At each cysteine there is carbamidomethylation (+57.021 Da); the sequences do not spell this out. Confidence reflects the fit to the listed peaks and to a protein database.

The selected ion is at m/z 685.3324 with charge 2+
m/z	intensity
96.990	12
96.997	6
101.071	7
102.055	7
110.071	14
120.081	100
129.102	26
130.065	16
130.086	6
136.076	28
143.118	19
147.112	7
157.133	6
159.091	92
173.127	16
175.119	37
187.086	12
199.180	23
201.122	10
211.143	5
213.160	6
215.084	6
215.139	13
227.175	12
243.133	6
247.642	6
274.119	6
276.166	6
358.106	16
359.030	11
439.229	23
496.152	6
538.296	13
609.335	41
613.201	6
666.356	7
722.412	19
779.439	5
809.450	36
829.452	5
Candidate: CVDWSIAVYTR
Match confidence: 99%
Alternatives: nothing close
Mods: only the fixed ones
Formula: C61H92N16O18S
Calculated monoisotopic mass: 1368.6496 Da
Mass error: +0.5 ppm
Matched intensity: 47%
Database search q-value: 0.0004
Organism: Homo sapiens
Order not fixed by the main ion series: C1-W4
Fragment matches: y(1)+ at 175.119, y(2)+ at 276.166, y(3)+ at 439.229, y(4)+ at 538.296, y(5)+ at 609.335, y(6)+ at 722.412, y(7)+ at 809.450, internal SI-CO at 173.127, internal SI at 201.122, internal WS at 274.119, imm. Y at 136.076, imm. W at 159.091

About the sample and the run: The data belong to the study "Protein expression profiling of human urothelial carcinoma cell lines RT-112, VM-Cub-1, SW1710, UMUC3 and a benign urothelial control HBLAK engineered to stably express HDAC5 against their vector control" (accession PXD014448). The sample was prepared from Homo sapiens. Experimental condition: strain: HBLAK; material: cultured cells; genotype: empty vector control; health: benign urothelial; medium: CnT-Prime epithelial culture medium. Digest: trypsin. MS/MS on Q Exactive, fragmentation by HCD.